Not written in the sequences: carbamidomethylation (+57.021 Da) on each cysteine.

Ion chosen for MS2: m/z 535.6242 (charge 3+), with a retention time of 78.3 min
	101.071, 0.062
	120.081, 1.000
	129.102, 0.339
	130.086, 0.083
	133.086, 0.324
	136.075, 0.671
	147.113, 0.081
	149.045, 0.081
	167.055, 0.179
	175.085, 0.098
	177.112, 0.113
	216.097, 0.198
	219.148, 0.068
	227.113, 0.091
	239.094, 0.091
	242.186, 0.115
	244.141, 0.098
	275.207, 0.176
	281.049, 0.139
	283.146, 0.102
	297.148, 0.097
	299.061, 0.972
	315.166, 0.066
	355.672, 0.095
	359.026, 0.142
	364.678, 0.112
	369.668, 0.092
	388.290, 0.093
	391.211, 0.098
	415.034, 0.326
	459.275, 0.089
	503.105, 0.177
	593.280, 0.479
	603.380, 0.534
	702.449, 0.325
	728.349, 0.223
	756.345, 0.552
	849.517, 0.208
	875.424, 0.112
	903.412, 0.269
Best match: SRFW[Oxidation]YFVSQLKK (prob. 90%)
Modified residues: oxidation on W4 | Formula: C78H113N19O18 | Precursor mass error: -0.2 ppm | Matched intensity: 65% | Bond coverage: 9 of 11 | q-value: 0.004 | Organism: Homo sapiens | Measured neutral mass: 1603.851 Da | Residues the ladder does not order: S1-R2, S8-Q9
Explained peaks: 101.071 is imm. Q, 120.081 is imm. F, 129.102 is y1-H2O, 130.086 is y1-NH3, 136.075 is imm. Y, 147.113 is y1, 216.097 is int. SQ, 227.113 is b2-NH3, 242.186 is int. LK, 244.141 is b2, 275.207 is y2, 297.148 is b4²⁺, 315.166 is int. VSQ, 369.668 is b5-H2O²⁺, 388.290 is y3, 391.211 is b3, 593.280 is b4, 603.380 is y5, 702.449 is y6, 728.349 is a5, 756.345 is b5, 849.517 is y7, 903.412 is b6

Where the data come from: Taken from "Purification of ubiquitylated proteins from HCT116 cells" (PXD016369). Taxon: Homo sapiens. Recorded for this sample: strain: HCT116; material: cells; health: colon carcinoma; treatment: untreated; dose: 0 M; time: 0 min; extract: di-Gly peptide enrichment of TUBE-captured ubiquitylated proteins. The peptides come from proteins digested with trypsin. Run on Q Exactive.